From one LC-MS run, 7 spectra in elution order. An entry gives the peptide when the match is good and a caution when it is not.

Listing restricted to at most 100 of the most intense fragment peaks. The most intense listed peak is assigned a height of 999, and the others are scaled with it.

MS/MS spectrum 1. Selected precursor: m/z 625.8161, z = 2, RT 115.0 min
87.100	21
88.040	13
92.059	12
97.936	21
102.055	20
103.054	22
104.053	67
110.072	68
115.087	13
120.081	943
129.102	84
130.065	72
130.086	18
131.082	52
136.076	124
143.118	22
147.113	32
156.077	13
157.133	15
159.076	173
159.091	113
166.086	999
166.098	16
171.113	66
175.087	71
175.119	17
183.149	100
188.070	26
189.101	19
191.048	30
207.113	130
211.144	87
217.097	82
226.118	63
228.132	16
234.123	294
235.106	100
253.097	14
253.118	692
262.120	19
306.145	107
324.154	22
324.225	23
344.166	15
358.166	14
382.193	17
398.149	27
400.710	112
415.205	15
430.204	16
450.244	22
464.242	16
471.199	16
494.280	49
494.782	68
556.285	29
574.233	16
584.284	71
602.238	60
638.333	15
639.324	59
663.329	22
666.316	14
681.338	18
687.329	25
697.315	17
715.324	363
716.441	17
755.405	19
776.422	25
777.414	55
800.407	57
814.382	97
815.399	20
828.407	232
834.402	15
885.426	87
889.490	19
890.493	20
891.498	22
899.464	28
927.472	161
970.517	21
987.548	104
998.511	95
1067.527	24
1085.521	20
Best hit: IGFEHMIVASF
Confidence: 99%
Calculated monoisotopic mass: 1249.6165 Da | Precursor mass error: +0.9 ppm | Order taken from the database: I1-G2, F3-H5
Peaks accounted for:
mz,ion
102.055,imm(E)
104.053,imm(M)
110.072,imm(H)
120.081,imm(F)
131.082,internal-AS-CO
143.118,a2
159.076,internal-AS
166.086,y1
171.113,b2
235.106,y2-H2O
253.118,y2
306.145,y3-H2O
324.154,y3
358.166,b6(2+)
382.193,internal-HMI
398.149,internal-EHM
464.242,b8(2+)
471.199,internal-GFEH
556.285,a5
584.284,b5
687.329,a6
697.315,b6-H2O
715.324,b6
800.407,a7
828.407,b7
927.472,b8
970.517,a9
998.511,b9
1067.527,b10-H2O

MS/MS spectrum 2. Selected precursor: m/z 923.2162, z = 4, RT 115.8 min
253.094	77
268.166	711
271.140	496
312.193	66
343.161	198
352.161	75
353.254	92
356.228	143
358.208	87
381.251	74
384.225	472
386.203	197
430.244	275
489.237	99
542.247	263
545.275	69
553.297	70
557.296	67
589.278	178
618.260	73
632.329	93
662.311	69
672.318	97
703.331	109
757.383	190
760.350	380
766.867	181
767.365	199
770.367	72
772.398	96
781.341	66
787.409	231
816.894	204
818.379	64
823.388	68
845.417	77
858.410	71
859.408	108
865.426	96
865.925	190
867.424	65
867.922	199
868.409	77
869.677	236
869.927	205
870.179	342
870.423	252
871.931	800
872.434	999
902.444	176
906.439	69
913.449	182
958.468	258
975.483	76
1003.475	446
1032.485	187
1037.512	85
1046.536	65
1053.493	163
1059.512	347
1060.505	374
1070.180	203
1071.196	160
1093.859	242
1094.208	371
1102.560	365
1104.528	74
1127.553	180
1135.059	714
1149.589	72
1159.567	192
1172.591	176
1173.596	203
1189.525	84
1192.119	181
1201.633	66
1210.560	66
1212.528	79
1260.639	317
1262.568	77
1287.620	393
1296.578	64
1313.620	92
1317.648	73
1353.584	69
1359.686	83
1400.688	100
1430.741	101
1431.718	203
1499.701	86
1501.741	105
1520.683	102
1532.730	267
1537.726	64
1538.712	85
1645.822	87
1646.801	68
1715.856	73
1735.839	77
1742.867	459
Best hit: VIPVALGDATDHAELDNLTPITDDVVTDNKDWPK as its M+2 isotope
Confidence: 85%
Competing matches: VIPVALGDATDHAELDN[+0.9840]LTPITDDVVTDNKDWPK as its M+1 isotope [5%]
A deamidated peptide is hard to tell from a heavier isotope of the unmodified one.
Calculated monoisotopic mass: 3686.8316 Da | Order taken from the database: V1-I2, G7-A13, E14-T19, T22-D24, N29-K30, W32-K34
Peaks accounted for, taking the likeliest candidate:
mz,ion
268.166,internal-PVA
312.193,internal-LTP
343.161,internal-LDN
381.251,internal-IPVA
430.244,y3
542.247,internal-PITDD
545.275,y4
553.297,internal-PVALGD
766.867,y13(2+)
767.365,y13(2+) 13C
787.409,y6
845.417,y31(4+)
869.677,y32(4+)
869.927,y32(4+) 13C
870.179,y32(4+) 13C2
870.423,y32(4+) 13C3
871.931,y15(2+)
872.434,y15(2+) 13C
902.444,y7
913.449,y16-H2O(2+)
1003.475,y8
1032.485,y28(3+)
1070.180,y29(3+)
1093.859,y30(3+)
1102.560,y9
1201.633,y10
1260.639,b13
1499.701,b29-NH3(2+)
1532.730,y13
1645.822,y14
1742.867,y15

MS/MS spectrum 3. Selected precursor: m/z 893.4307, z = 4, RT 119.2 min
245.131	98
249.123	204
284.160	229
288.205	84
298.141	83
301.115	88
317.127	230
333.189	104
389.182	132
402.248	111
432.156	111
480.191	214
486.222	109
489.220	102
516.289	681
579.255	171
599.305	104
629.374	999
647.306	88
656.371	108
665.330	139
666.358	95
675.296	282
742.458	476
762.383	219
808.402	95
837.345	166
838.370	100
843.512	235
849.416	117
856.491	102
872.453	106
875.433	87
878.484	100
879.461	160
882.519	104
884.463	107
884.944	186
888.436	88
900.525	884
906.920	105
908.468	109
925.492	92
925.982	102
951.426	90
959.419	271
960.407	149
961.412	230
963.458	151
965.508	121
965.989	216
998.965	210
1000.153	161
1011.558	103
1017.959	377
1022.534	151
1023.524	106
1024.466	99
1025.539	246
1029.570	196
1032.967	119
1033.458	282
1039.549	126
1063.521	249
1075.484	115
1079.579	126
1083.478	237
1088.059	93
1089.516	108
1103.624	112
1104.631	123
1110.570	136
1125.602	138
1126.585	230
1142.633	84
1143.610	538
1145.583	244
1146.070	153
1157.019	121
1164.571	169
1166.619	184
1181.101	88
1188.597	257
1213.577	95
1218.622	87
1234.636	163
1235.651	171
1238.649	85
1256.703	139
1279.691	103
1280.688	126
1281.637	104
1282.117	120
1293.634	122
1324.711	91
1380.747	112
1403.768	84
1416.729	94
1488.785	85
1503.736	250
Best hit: TFPAEKDSNKDVEDNC[+57.0215]ALMFLNEGTLLNNLR as its M+2 isotope
Confidence: 90%
Calculated monoisotopic mass: 3567.6974 Da | Order taken from the database: T1-F2, P3-A17, L30-R31
Peaks accounted for:
mz,ion
249.123,b2
288.205,y2
298.141,internal-PAE
301.115,internal-NEG
402.248,y3
516.289,y4
629.374,y5
742.458,y6
843.512,y7
882.519,y8-H2O
888.436,precursor-H2O(4+)
900.525,y8
961.412,b17(2+)
1011.558,y9-H2O
1017.959,b18(2+)
1029.570,y9
1083.478,b19(2+)
1125.602,y10-H2O
1126.585,y10-NH3
1143.610,y10
1157.019,b20(2+)
1213.577,b21(2+)
1256.703,y11
1281.637,y22-NH3(2+)
1403.768,y12
1503.736,y26-NH3(2+)

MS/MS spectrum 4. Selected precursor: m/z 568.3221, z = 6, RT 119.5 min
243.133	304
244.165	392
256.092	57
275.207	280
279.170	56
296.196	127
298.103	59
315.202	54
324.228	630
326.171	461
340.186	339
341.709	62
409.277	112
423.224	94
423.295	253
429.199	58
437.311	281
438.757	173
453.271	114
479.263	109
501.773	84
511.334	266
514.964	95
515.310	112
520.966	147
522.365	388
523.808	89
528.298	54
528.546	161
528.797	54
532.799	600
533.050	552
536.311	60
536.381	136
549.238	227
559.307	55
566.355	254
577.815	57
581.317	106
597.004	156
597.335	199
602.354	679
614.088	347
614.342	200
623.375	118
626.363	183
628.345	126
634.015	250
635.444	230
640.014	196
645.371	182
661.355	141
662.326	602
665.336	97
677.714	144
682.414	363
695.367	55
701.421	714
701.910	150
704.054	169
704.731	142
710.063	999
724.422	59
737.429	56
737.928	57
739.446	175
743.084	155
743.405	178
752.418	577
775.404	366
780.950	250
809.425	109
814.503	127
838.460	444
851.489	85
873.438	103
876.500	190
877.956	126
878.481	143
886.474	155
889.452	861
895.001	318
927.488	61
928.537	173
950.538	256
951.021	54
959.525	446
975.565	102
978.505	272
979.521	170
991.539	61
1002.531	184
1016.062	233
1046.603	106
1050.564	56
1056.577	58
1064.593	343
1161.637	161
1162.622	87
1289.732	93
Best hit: VVPLLLEGEPEVPLELDSALKDAVHLDHVKK as its M+2 isotope
Confidence: 99%
Calculated monoisotopic mass: 3401.8810 Da | Order taken from the database: V1-P3, E7-E9, P10-E11, H28-V29
Peaks accounted for:
mz,ion
275.207,y2
296.196,b3
324.228,internal-PLL
326.171,internal-PEV
340.186,internal-PLE
409.277,b4
423.224,internal-PEVP
423.295,internal-VPLL
429.199,internal-LEGE
437.311,internal-PLLL
438.757,y7(2+)
453.271,internal-PLEL
511.334,y4
520.966,y14(3+)
522.365,b5
523.808,y9(2+)
536.311,internal-PEVPL
559.307,y15(3+)
566.355,internal-PLLLE
581.317,y10(2+)
597.004,y16(3+)
597.335,y16(3+) 13C
623.375,internal-PLLLEG
626.363,y5
635.444,b6
640.014,y17(3+)
645.371,y11(2+)
677.714,y18(3+)
701.910,y12(2+)
710.063,y19(3+)
737.429,y13(2+)
737.928,y13(2+) 13C
739.446,y6
743.084,y20(3+)
780.950,y14(2+)
838.460,y15(2+)
876.500,y7
886.474,y16-NH3(2+)
895.001,y16(2+)
950.538,b9
951.021,y17-NH3(2+)
959.525,y17(2+)
975.565,y8
1016.062,y18(2+)
1046.603,y9
1064.593,y19(2+)
1161.637,y10
1289.732,y11

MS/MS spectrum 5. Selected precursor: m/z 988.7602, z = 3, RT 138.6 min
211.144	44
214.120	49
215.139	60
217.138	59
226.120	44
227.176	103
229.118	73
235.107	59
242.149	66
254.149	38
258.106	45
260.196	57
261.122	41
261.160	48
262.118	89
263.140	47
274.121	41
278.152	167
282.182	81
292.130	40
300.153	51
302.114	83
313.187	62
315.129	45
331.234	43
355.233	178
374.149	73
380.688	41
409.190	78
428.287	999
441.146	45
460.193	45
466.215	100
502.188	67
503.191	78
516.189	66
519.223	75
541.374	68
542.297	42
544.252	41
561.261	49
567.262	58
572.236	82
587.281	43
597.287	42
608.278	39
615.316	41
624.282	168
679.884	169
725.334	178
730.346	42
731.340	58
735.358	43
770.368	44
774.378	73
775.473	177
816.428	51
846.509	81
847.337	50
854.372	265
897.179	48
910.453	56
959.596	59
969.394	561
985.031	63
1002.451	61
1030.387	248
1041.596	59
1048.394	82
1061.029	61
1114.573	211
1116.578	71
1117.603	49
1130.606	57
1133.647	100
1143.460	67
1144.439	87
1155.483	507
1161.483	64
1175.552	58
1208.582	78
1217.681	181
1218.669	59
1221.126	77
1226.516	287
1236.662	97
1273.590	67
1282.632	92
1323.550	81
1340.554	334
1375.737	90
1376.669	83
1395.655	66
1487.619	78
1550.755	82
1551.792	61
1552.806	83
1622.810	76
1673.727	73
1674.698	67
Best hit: M[+15.9949]NQEEEEGTIIDAFNAWDETGTGMMK as its M+1 isotope
Confidence: 85%
Calculated monoisotopic mass: 2962.2307 Da | Order taken from the database: M1-A13, M25-K26
Peaks accounted for:
mz,ion
261.122,y2-NH3
278.152,y2
300.153,internal-IDA
409.190,y3
466.215,y4
502.188,internal-AWDE
503.191,internal-AWDE 13C
516.189,internal-QEEE
567.262,y5
624.282,y6
725.334,y7
854.372,y8
969.394,y9
1155.483,y10
1226.516,y11
1340.554,y12
1487.619,y13
1673.727,b15-CH4SO

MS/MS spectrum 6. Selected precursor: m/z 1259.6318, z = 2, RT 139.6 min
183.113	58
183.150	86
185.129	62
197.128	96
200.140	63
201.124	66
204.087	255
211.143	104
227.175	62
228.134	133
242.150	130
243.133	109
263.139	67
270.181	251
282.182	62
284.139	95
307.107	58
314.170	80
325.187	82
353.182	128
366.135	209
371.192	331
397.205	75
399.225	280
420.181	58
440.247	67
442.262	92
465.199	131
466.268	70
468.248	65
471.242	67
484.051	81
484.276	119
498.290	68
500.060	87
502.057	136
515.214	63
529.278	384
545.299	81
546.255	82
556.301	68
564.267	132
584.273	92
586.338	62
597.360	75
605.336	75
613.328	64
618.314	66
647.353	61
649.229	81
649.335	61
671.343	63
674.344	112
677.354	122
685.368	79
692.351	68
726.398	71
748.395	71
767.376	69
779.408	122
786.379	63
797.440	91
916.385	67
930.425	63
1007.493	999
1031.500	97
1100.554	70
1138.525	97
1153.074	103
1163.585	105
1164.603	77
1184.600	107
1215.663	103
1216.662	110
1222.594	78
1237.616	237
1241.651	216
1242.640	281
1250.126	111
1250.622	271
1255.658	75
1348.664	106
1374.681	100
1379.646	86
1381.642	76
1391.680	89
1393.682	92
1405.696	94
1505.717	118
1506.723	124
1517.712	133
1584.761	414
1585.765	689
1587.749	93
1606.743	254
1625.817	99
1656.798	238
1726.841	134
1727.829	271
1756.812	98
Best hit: ELQILEALTNNNGVPMSSMDLVK as its M+2 isotope
Confidence: 80%
Peaks accounted for:
mz,ion
243.133,b2
314.170,internal-LEA
353.182,b3-H2O
371.192,b3
466.268,b4-H2O
484.276,b4
597.360,b5
605.336,y5
649.229,internal-PMSSMD
674.344,y6-H2O
726.398,b6
779.408,y7
797.440,b7
1007.493,y9
1163.585,y11
1250.126,precursor-NH3(2+)
1250.622,precursor-NH3(2+) 13C
1391.680,y13
1393.682,b13-NH3
1505.717,y14
1506.723,y14 13C
1606.743,y15

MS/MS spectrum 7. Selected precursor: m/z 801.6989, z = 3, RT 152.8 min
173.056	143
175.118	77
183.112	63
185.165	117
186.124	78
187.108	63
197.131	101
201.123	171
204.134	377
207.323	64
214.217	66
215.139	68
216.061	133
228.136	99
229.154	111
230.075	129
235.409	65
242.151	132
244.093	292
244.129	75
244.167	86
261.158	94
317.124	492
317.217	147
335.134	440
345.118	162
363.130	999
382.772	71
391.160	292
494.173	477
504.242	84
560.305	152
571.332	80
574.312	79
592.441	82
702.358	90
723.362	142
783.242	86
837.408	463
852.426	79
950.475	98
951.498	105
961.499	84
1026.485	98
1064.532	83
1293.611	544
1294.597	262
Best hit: [+43.0058]-DGFMLFDQIGDGNINYDQIGK
Confidence: 85%
Calculated monoisotopic mass: 2402.0849 Da | Precursor mass error: -4.2 ppm | Order taken from the database: D1-G2, L5-I9, G10-G12, N13-I14, D17-Q18, G20-K21
Peaks accounted for:
mz,ion
173.056,internal-GD
186.124,y2-H2O
187.108,y2-NH3
204.134,y2
216.061,b2
228.136,internal-NI
230.075,internal-GDG
242.151,internal-QI
244.093,internal-DQ
261.158,internal-LF
317.217,y3
335.134,a3
345.118,b3-H2O
363.130,b3
391.160,internal-FDQ
494.173,b4
504.242,internal-LFDQ
560.305,y5
723.362,y6
837.408,y7
1064.532,y9
1293.611,y12

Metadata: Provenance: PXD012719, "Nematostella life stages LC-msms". Source species: Nematostella vectensis. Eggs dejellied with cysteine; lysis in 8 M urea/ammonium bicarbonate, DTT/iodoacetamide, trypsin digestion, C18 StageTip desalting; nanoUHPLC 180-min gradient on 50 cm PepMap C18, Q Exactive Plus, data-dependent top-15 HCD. The protease used was trypsin. The method of fragmentation was HCD.